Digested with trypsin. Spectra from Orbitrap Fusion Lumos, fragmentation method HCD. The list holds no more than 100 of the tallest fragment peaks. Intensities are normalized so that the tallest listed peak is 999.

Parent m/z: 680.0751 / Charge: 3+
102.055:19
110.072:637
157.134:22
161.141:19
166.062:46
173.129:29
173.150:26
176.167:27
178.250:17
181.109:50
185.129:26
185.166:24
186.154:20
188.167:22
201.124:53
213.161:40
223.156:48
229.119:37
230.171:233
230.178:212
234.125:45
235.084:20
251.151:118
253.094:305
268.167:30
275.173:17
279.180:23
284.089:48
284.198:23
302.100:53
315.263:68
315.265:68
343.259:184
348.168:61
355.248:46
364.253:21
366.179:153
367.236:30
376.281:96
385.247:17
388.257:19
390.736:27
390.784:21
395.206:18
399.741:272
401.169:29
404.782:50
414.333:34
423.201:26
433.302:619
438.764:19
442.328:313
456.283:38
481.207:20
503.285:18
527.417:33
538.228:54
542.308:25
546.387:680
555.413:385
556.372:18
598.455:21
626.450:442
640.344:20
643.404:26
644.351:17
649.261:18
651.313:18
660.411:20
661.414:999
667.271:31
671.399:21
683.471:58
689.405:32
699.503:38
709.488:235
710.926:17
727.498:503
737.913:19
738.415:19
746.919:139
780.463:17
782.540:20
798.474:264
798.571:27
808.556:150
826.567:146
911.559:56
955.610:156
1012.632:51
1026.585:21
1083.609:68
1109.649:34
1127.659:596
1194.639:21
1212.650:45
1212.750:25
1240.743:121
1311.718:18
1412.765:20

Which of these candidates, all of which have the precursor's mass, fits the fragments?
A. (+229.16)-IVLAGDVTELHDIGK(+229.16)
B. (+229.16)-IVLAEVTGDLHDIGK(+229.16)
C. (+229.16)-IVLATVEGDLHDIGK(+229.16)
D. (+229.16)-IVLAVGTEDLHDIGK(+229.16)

The answer is (+229.16)-IVLATVEGDLHDIGK(+229.16), option C. The number of matched b and y ions is 18 for A, 22 for B, 26 for C and 20 for D.

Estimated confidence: 99%
Ion assignments: 661.414 = y4, 546.387 = y3, 110.072 = H immonium, 433.302 = y2, 1127.659 = b9, 727.498 = b5, 626.450 = b4, 555.413 = b3, 442.328 = b2, 253.094 = internal HD, 399.741 = y5²⁺, 798.474 = y5, 709.488 = b5-H2O, 230.171 = whole tag, 343.259 = b1, 955.610 = b7, 366.179 = internal DLH, 808.556 = b6-H2O, 826.567 = b6, 746.919 = b12²⁺, 1240.743 = b10, 251.151 = internal LH, 376.281 = y1, 1083.609 = y8, 315.263 = a1, 911.559 = y6, 302.100 = internal EGD, 201.124 = internal TV, 1012.632 = b8, 284.089 = internal EGD-H2O, 223.156 = internal LH-CO, 1212.650 = y9, 213.161 = internal VL, 456.283 = y6²⁺, 699.503 = a5, 229.119 = internal VE, 414.333 = a2, 1109.649 = b9-H2O, 527.417 = a3, 689.405 = b11²⁺, 173.129 = internal TV-CO, 401.169 = internal VEGD, 390.736 = y5-H2O²⁺, 798.571 = a6, 643.404 = y4-H2O, 423.201 = internal GDLH, 185.129 = internal LA, 1212.750 = a10, 542.308 = y8²⁺, 185.166 = internal VL-CO, 284.198 = internal VLA, 157.134 = internal LA-CO, 1026.585 = y7, 1194.639 = y9-H2O, 598.455 = a4, 481.207 = internal DLHD, 1412.765 = y11, 102.055 = E immonium, 738.415 = b12-H2O²⁺ isotope, 737.913 = b12-H2O²⁺, 1311.718 = y10, 385.247 = internal VLAT, 780.463 = y5-H2O